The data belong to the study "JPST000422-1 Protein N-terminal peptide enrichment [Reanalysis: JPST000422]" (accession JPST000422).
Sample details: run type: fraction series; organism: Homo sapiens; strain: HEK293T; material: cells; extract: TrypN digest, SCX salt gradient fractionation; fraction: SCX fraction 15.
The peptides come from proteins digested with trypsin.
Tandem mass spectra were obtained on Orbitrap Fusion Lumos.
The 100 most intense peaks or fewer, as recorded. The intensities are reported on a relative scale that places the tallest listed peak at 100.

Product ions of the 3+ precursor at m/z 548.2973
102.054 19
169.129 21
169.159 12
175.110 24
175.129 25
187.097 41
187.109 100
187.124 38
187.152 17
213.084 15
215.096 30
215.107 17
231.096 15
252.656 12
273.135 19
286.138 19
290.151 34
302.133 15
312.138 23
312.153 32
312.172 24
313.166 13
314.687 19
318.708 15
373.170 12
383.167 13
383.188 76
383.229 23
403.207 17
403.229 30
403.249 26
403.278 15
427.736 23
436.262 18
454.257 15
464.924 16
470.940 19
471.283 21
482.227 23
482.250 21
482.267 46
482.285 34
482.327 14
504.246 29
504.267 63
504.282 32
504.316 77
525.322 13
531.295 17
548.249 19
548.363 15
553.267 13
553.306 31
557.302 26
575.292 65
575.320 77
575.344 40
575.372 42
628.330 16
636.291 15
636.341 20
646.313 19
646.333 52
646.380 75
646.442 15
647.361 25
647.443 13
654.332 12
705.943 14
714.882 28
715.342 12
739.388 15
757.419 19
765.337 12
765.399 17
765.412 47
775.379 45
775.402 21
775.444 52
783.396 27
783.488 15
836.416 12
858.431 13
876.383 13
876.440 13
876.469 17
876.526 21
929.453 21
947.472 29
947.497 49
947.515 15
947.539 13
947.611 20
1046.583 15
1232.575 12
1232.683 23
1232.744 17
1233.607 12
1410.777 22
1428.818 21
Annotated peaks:
- y2, 290.151
- y3, 403.229
- y4, 504.282
- y5, 575.320
- y6, 646.333
- y7, 775.402
- y8, 876.440
- y9, 947.472
- y10, 1046.583
- y12, 1232.575
- y14^2, 714.882
- b2, 215.107
- b3, 312.153
- y5-H2O, 557.302
- y6-H2O, 628.330
- y6-H2O^2, 314.687
- y7-H2O, 757.419
- y8-H2O, 858.431
- y9-H2O, 929.453
- y14-H2O, 1410.777
- a2, 187.109
- internal-VDA, 286.138
- internal-ATE, 302.133
- internal-ATEA, 373.170
- internal-PVDAV, 482.267
- internal-PVDAVA, 553.306
- imm E, 102.054
Candidate sequences:
1) DVPVDAVATEAATIDR (99%)
Molecular formula: C69H115N19O27
Precursor error: +29.8 ppm
Bonds covered: 12 of 15
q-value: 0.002
Observed mass: 1641.870 Da